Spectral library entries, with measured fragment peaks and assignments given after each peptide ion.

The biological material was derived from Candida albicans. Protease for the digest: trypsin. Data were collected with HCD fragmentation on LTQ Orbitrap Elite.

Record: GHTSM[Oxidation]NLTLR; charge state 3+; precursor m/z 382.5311
644.251;8.35% (b6)
608.268;10.88%
589.361;6.49%
538.266;17.70%
532.278;6.98%
509.312;17.46%
503.285;11.34%
498.273;9.74%
476.275;40.58%
389.252;48.93% (y3)
365.255;7.61%
365.156;7.80% (b4-H2O)
357.216;7.62%
324.661;13.88%
317.219;6.29%
315.655;7.11%
296.135;7.79% (b3)
290.629;6.84%
288.204;30.54% (y2)
276.158;8.10%
272.174;15.08%
268.116;6.29%
266.150;6.83%
258.146;15.56%
246.183;29.54%
244.167;8.32%
240.136;15.41%
235.145;17.58%
231.099;23.85%
218.151;13.26%
215.140;11.36%
207.114;7.65%
201.125;31.45%
200.141;10.86%
197.129;6.23%
195.089;25.49% (b2)
193.098;6.37%
187.145;15.87%
183.114;7.93%
178.063;6.72%
175.120;66.55% (y1)
173.129;17.31%
173.057;7.91%
169.098;6.29%
167.094;9.21% (a2)
159.114;15.04%
158.093;16.48% (y1-NH3)
147.114;56.98%
145.062;10.49%
143.119;16.59%
141.103;6.77%
136.077;100.00%
133.044;6.67%
130.087;36.43%
130.066;9.03%
129.103;75.15%
127.051;8.55%
122.072;7.35%
120.082;24.02%
116.072;8.54%
112.088;6.96% (imm(R-NH3))
110.072;35.84% (imm(H))
102.056;18.07%
101.072;8.52%
Probability: 99%

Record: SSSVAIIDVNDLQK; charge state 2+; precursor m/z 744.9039
1314.711;12.40%
1154.543;8.68%
1128.644;13.71% (y10)
1057.599;13.23% (y9)
1025.503;16.76%
963.482;8.25%
962.488;7.28%
960.005;8.86%
951.584;73.73%
944.510;27.15% (y8)
878.433;18.64%
833.436;7.81%
831.426;19.31% (y7)
777.380;7.35%
716.398;10.08% (y6)
617.334;10.52% (y5)
477.198;7.70%
444.174;7.54% (internal DVND)
442.280;9.27%
432.212;10.80% (b5)
414.200;13.61% (b5-H2O)
388.260;7.28% (y3)
369.179;10.58%
343.163;19.80% (b4-H2O)
320.126;15.16%
310.177;12.57%
293.115;15.86%
265.119;10.08%
262.106;7.39% (b3)
260.198;7.20%
258.146;17.75% (y2-NH3)
254.151;8.71%
244.094;38.79% (b3-H2O)
240.136;13.45%
235.108;8.47%
226.083;16.30%
223.109;10.46%
216.099;7.70%
215.140;7.23%
213.161;57.91%
211.146;7.93%
207.114;22.35%
197.130;10.61%
187.109;9.80%
186.124;8.27%
185.166;56.30%
185.093;10.47%
175.120;17.80%
175.073;10.19% (b2)
171.114;8.94%
159.113;10.28%
159.093;8.75%
157.098;8.60%
147.114;32.18% (y1)
147.077;8.92% (a2)
143.119;8.25%
136.076;100.00%
130.087;16.20% (y1-NH3)
129.103;54.59% (y1-H2O)
129.067;7.79%
120.082;24.52%
110.072;18.71%
102.056;11.27%
101.072;8.34% (imm(Q))
Probability: 99%

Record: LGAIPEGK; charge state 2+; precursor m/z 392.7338
671.376;23.35% (y7)
644.401;1.96%
614.354;4.33% (y6)
607.361;1.00%
573.339;9.51%
545.332;2.69%
543.317;7.54% (y5)
535.304;2.39%
522.271;10.08%
430.232;100.00% (y4)
413.221;1.90%
412.223;7.24% (y4-H2O)
407.241;1.97%
385.210;3.42%
379.249;1.00%
351.205;2.13%
343.164;3.20%
339.205;1.70% (internal GAIP)
336.683;1.31%
333.179;7.26% (y3)
327.241;3.26%
325.153;1.00%
315.168;6.98% (y3-H2O)
302.136;4.21%
294.158;1.74%
286.141;4.35%
284.126;7.45% (internal PEG)
276.147;1.45%
272.172;1.11%
260.198;13.17%
255.147;1.78%
242.187;1.91%
242.151;21.41% (b3)
237.136;14.53%
227.104;14.64% (internal PE)
214.156;1.63% (a3)
211.145;1.22% (internal IP)
209.141;21.55%
204.136;36.55% (y2)
201.125;1.68%
199.109;6.81% (internal PE-CO)
197.130;3.56%
187.145;12.81%
187.109;1.46% (y2-NH3)
186.125;4.56% (y2-H2O)
185.130;1.45% (internal AI)
175.120;1.73%
171.114;36.30% (b2)
166.062;1.26%
164.119;3.49%
157.134;7.33% (internal AI-CO)
147.114;23.41% (y1)
143.119;11.47% (a2)
138.067;2.49%
130.087;12.98% (y1-NH3)
129.103;20.08% (y1-H2O)
129.066;1.23% (internal GA)
120.082;2.03%
110.072;30.96%
101.108;1.20% (imm(K))
101.072;1.44% (internal GA-CO)
Probability: 99%